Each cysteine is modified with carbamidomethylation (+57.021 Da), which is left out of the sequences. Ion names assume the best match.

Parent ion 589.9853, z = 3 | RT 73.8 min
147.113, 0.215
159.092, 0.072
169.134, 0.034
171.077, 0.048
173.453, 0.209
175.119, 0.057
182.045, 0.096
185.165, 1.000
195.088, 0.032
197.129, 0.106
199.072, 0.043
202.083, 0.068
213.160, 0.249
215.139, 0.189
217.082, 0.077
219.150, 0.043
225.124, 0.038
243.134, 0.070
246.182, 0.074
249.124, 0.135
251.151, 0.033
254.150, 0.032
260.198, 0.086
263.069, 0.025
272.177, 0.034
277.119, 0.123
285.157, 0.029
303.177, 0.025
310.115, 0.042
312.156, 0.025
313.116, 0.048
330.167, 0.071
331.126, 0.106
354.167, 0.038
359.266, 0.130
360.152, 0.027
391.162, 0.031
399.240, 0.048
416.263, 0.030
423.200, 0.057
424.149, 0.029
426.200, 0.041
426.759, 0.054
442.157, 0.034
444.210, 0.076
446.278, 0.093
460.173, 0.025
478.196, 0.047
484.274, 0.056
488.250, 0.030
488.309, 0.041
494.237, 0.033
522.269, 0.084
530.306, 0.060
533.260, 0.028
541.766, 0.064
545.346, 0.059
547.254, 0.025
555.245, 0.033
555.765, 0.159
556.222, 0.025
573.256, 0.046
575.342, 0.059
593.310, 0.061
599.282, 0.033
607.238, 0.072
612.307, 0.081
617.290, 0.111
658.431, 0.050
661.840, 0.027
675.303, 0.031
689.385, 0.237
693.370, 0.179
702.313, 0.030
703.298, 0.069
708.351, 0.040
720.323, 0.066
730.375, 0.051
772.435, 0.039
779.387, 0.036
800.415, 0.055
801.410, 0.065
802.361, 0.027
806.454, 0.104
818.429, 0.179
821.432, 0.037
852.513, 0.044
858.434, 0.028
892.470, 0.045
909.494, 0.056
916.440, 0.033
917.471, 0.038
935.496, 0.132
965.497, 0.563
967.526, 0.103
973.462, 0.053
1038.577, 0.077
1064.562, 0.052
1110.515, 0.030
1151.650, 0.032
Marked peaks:
- y1, 147.11
- W immonium, 159.09
- y2, 260.20
- internal N[Deamidated]GH, 310.12
- internal SEL-H2O, 312.16
- internal NSE-H2O, 313.12
- internal SEL, 330.17
- internal NSE, 331.13
- internal TGNS, 360.15
- internal LVW, 399.24
- internal N[Deamidated]GHL, 423.20
- y7 2+, 426.76
- internal NSEL, 444.21
- y3, 446.28
- y8 2+, 484.27
- b5, 488.25
- y4, 545.35
- b11-NH3 2+, 547.25
- b11 2+, 555.77
- b6-H2O, 599.28
- b12 2+, 612.31
- b6, 617.29
- y5, 658.43
- b13 2+, 661.84
- b7, 730.38
- b8, 801.41
- y7, 852.51
- b9, 916.44
- b10, 973.46
- y9, 1038.58
- b11, 1110.52
- y10, 1151.65
Best candidate: KTGNSELAN[Deamidated]GHLVWLK 99%
Theoretical neutral mass: 1766.9315 Da
Bonds covered: 11 of 15
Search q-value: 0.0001
From protein: Outer membrane autotransporter barrel domain protein (HMPREF0397_1639, D5REK4)
Position in protein: 557-572
Observed mass: 1766.934 Da
Residues whose order the peaks leave open: K1-S5

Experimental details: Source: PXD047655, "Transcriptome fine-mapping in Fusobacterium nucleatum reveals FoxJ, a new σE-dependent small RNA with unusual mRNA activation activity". Source species: Fusobacterium nucleatum subsp. nucleatum ATCC 23726. Recorded for this sample: strain: ATCC 23726; material: cells; genome: NZ_CP028109.1. Protein digestion was performed with trypsin. How were the spectra acquired? On Orbitrap Fusion, using HCD.